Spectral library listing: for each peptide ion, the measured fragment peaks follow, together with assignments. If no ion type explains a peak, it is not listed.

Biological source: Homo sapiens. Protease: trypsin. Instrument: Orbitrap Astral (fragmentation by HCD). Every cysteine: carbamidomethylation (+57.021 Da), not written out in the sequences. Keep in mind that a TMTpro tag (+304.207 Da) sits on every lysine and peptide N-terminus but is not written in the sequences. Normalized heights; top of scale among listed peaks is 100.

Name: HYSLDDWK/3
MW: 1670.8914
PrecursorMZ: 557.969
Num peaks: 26
110.071 9 imm(H)
136.075 99 imm(Y)
159.092 13 imm(W)
173.127 11 int(SL-CO)
201.123 9 int(SL)
221.639 15 b(1)++
251.101 7 int(YS)
303.172 23 b(2)++
305.214 11 whole tag
316.151 8 int(SLD)
337.682 59 b(3)-H2O++
346.687 37 b(3)++
394.228 8 b(4)-H2O++
414.278 27 a(1)
442.273 100 b(1)
451.321 55 y(1)
460.743 23 b(5)++
518.256 13 b(6)++
577.342 12 a(2)
605.333 8 b(2)
637.397 28 y(2)
674.356 7 b(3)-H2O
692.369 13 b(3)
752.426 17 y(3)
849.450 9 y(4)-H2O
867.448 15 y(4)
Reliability: secure, 99%

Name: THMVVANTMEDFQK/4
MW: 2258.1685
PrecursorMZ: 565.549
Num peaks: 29
110.071 5 imm(H)
120.081 100 imm(F)
227.066 5 int(ED-H2O)
245.075 5 int(ED)
272.163 24 b(2)++
281.679 13 y(2)-NH3++
287.134 6 int(ANT)
305.214 11 whole tag
337.683 50 b(3)++
387.217 56 b(4)++
406.260 7 b(1)
436.751 44 b(5)++
451.318 71 y(1)
472.270 37 b(6)++
529.292 26 b(7)++
543.320 21 b(2)
561.046 5 precursor-H2O++++
561.366 6 y(2)-H2O
562.351 21 y(2)-NH3
570.809 39 b(8)-H2O++
579.377 37 y(2)
579.815 26 b(8)++
674.361 18 b(3)
767.368 7 b(11)++
773.430 17 b(4)
841.472 6 y(4)
872.497 11 b(5)
943.538 9 b(6)
970.521 5 y(5)
Reliability: secure, 99%

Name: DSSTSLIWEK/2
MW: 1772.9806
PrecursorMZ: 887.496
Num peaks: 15
305.215 18 whole tag
420.242 24 b(1)
451.321 60 y(1)
566.308 19 a(3)
580.362 41 y(2)
695.352 12 b(4)
764.381 17 b(5)-H2O
766.439 100 y(3)
782.385 54 b(5)
867.476 13 a(6)
877.452 32 b(6)-H2O
879.526 25 y(4)
895.471 57 b(6)
1008.558 42 b(7)
1354.759 15 y(9)
Reliability: secure, 99%

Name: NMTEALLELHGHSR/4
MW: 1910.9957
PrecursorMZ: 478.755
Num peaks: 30
110.071 19 imm(H)
157.133 16 int(AL-CO)
185.128 15 int(AL)
199.179 7 int(LL-CO)
201.086 7 int(EA)
203.102 8 int(TE-CO)
227.175 8 int(LL)
231.097 8 int(TE)
243.132 10 int(LE)
297.147 24 y(5)++
314.171 8 int(EAL)
391.265 7 a(1)
399.207 11 y(3)
409.207 15 y(7)-H2O++
418.211 13 y(7)++
419.256 100 b(1)
456.229 53 y(4)
474.751 24 y(8)++
522.302 9 a(2)
531.295 14 y(9)++
550.296 39 b(2)
566.815 7 y(10)++
593.286 48 y(5)
631.339 26 y(11)++
633.329 17 b(3)-H2O
706.372 19 y(6)
780.389 14 b(4)
835.418 25 y(7)
851.419 9 b(5)
948.500 13 y(8)
Reliability: secure, 99%

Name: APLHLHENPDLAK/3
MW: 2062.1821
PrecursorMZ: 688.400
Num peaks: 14
110.071 100 imm(H)
305.214 34 whole tag
362.228 70 b(4)++
376.252 64 b(1)
418.767 40 b(5)++
451.317 39 y(1)
473.305 30 b(2)
522.355 23 y(2)
586.386 64 b(3)
714.877 37 b(10)++
723.446 64 b(4)
806.950 21 b(12)++
836.531 24 b(5)
847.518 38 y(5)
Reliability: secure, 99%